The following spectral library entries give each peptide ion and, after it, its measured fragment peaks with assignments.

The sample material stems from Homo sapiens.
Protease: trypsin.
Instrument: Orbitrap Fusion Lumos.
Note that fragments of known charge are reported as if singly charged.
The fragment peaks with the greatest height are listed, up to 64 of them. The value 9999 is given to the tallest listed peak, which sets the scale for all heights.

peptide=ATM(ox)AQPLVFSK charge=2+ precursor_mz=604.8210
[86.096,1429] [immonium L/I]
[100.075,552]
[101.071,1202] [immonium Q]
[102.055,615]
[110.071,4692]
[115.050,705]
[120.048,603]
[120.081,3254] [immonium F]
[127.086,868]
[129.102,5122] [y1-H2O]
[130.065,554]
[130.086,1351] [y1-NH3]
[136.076,1723]
[145.097,1312] [a2]
[147.113,2558] [y1]
[148.925,1083]
[155.082,795] [b2-H2O]
[157.061,687]
[159.113,1589]
[173.093,1698] [b2]
[174.161,916]
[183.150,809] [int PL-CO]
[184.110,644]
[187.108,1085]
[191.085,887] [int M(ox)A-CO]
[202.083,737]
[211.145,1788] [int PL]
[219.079,814] [int M(ox)A]
[221.129,645]
[225.102,759]
[226.120,1006] [int QP]
[234.146,3418] [y2]
[237.127,682]
[242.149,1487]
[249.092,902] [int TM(ox)]
[283.143,770]
[294.875,603]
[295.141,606]
[302.118,942] [b3-H2O]
[310.213,2595] [int PLV]
[311.257,640]
[320.129,1520] [b3]
[325.187,768]
[330.114,827]
[339.204,4155] [int QPL]
[347.139,1699] [int M(ox)AQ]
[377.209,868]
[381.215,4411] [y3]
[385.145,640]
[391.166,995] [b4]
[398.185,659]
[409.513,685]
[421.252,621]
[430.816,757]
[436.257,3940] [y8-H2O++]
[438.273,1506] [int QPLV]
[457.284,992] [int PLVF]
[480.284,1932] [y4]
[544.312,684] [int PLVFS]
[690.422,9999] [y6]
[773.423,1084]
[801.452,1927] [y7-NH3]
[889.513,3012] [y8]
[1062.546,693]
Certainty: 99%

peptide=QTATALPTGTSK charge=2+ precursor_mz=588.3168
[86.096,192] [immonium L/I]
[101.071,393] [a1]
[110.071,261]
[129.102,428] [y1-H2O]
[130.087,187] [y1-NH3]
[136.076,191]
[140.070,482]
[145.097,348] [int TA-CO]
[147.113,463] [y1]
[155.082,244] [int TA-H2O]
[173.092,600] [int TA]
[184.108,867]
[185.092,926]
[186.088,190]
[194.092,238]
[195.076,197]
[202.119,548] [a2]
[212.103,1056] [b2-H2O]
[213.087,441] [b2-NH3]
[226.119,494] [int ATA-H2O]
[230.114,656] [b2]
[234.146,643] [y2]
[238.119,432] [int PTG-H2O]
[244.131,175] [int ATA]
[256.130,286] [int PTG]
[265.129,315]
[266.115,343]
[283.141,439] [b3-H2O]
[295.662,196] [y6++]
[335.192,366] [y3]
[339.166,544]
[341.148,300]
[341.218,214]
[343.161,188]
[349.154,184]
[357.177,762] [int PTGT]
[366.179,223]
[367.162,2873]
[384.188,285] [b4-H2O]
[385.173,808] [b4-NH3]
[392.215,842] [y4]
[410.203,600]
[437.217,258]
[438.200,1711]
[444.210,324] [int PTGTS]
[455.226,741] [b5-H2O]
[456.215,285] [b5-NH3]
[462.223,266]
[493.262,616] [y5]
[546.288,183]
[554.294,405]
[568.310,1145] [b6-H2O]
[572.305,1351] [y6-H2O]
[590.316,9999] [y6]
[685.392,240] [y7-H2O]
[703.401,2715] [y7]
[747.401,308]
[774.437,1916] [y8]
[875.486,1535] [y9]
[928.504,256] [y10-H2O]
[946.521,1922] [y10]
[1047.568,499] [y11]
[1139.610,963]
[1157.622,2226]
Certainty: 99%